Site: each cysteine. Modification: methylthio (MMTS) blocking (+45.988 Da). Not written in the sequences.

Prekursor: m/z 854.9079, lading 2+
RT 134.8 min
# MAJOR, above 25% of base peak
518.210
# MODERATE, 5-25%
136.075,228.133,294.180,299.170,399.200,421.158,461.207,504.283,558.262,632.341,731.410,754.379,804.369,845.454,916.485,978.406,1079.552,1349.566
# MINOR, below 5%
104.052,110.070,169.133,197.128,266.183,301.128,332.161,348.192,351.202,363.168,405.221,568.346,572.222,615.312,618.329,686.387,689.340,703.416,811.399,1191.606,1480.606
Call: VQAYLGVPYAEPPVGC - very likely
Calculated monoisotopic mass: 1707.8001 Da | Matched intensity: 66% | Backbone bonds with an ion: 6 of 15 | Species: Heligmosomoides polygyrus | Measured neutral mass: 1707.801 Da | Peptide ends: one end was not made by the enzyme
Explained peaks:
mz,ion
136.075,immonium Y
169.133,int. VP-CO
197.128,int. VP
228.133,b2
294.180,int. PPV
299.170,b3
332.161,int. PYA
348.192,int. AYL
351.202,int. PPVG
363.168,int. QAY
421.158,y4
518.210,y5
615.312,b6-NH3
632.341,b6
703.416,a7
731.410,b7
978.406,y9
1191.606,b11

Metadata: Sample from Heligmosomoides polygyrus bakeri. Sample details: material: excretory-secretory products; time: L4 stage (6 days post infection). Peptides were produced with trypsin as the protease. The instrument in this experiment was LTQ Orbitrap Elite.